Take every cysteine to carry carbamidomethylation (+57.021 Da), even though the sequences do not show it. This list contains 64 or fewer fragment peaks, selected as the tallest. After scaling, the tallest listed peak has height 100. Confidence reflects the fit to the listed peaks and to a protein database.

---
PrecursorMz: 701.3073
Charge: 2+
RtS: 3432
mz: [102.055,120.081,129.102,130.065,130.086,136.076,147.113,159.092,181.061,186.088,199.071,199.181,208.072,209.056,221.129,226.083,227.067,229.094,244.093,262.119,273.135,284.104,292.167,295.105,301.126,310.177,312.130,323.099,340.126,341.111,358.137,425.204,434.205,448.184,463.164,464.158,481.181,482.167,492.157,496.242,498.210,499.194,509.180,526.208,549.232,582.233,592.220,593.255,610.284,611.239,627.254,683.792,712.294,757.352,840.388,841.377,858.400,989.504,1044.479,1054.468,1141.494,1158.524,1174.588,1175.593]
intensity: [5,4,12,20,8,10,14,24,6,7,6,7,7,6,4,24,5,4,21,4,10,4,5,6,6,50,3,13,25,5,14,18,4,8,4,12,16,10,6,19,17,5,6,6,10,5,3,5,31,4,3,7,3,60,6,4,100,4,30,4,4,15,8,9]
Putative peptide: ENNWTFNADYK
Confidence: 0.99
Calculated mass: 1400.5997 Da
Precursor mass error: +0.3 ppm
Cleavages seen: 9 of 10
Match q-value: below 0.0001
Source protein: Outer envelope pore protein 21, chloroplastic (OEP21, Q9SM57)
Location: 158-168
Protein's organism: Pisum sativum
Identified fragments: a1 102.055 | imm. F 120.081 | y1-H2O 129.102 | y1-NH3 130.086 | imm. Y 136.076 | y1 147.113 | imm. W 159.092 | internal-NA 186.088 | b2-H2O 226.083 | b2-NH3 227.067 | internal-NN 229.094 | b2 244.093 | internal-FN 262.119 | y2-H2O 292.167 | y2 310.177 | b3-H2O 340.126 | b3-NH3 341.111 | b3 358.137 | y3 425.204 | internal-TFNA 434.205 | internal-FNAD 448.184 | y4 496.242 | b4-H2O 526.208 | y5-NH3 593.255 | y5 610.284 | b5-H2O 627.254 | y6 757.352 | y7-H2O 840.388 | y7-NH3 841.377 | y7 858.400 | y8 1044.479 | y9-NH3 1141.494 | y9 1158.524

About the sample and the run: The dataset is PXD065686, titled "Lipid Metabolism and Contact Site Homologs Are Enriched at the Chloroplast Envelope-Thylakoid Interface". The sample was taken from Lathyrus oleraceus. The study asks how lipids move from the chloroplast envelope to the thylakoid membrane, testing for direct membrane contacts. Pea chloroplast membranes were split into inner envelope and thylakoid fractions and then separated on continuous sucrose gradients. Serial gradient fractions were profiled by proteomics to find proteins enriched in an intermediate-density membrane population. Sample conditions: material: chloroplast membrane fraction; extract: sucrose gradient membrane fraction, in-gel tryptic digest. The sample was digested using trypsin. Measurements were performed with Orbitrap Eclipse as the instrument.